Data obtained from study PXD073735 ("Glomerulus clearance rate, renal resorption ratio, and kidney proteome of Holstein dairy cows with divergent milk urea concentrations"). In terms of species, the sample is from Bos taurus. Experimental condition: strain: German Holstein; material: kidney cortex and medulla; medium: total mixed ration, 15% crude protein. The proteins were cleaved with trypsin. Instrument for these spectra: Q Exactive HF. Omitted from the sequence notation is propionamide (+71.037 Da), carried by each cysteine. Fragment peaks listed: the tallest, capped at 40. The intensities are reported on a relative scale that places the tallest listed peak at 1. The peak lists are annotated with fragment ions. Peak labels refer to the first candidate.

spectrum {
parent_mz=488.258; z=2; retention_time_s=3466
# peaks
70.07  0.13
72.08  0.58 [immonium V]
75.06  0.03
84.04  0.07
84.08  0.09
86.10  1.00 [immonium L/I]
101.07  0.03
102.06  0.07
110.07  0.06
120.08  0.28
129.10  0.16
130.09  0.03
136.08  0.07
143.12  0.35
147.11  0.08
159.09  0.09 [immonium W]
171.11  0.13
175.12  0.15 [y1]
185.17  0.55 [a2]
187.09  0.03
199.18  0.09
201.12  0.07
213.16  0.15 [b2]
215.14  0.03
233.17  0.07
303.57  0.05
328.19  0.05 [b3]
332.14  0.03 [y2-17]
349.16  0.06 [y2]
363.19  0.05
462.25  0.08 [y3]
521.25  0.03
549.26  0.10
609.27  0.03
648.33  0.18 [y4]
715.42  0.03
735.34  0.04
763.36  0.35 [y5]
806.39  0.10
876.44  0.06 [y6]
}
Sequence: VLDWICR
Estimated confidence: 99%
Modified residues: only the fixed ones | Theoretical neutral mass: 974.5008 Da | Share of listed intensity explained: 59% | Bond coverage: 6 of 6 | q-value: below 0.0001 | Protein: Phosphoenolpyruvate carboxykinase [GTP], mitochondrial (PCK2, F1MDS3) | Position in protein: 554-560 | Species: Bos taurus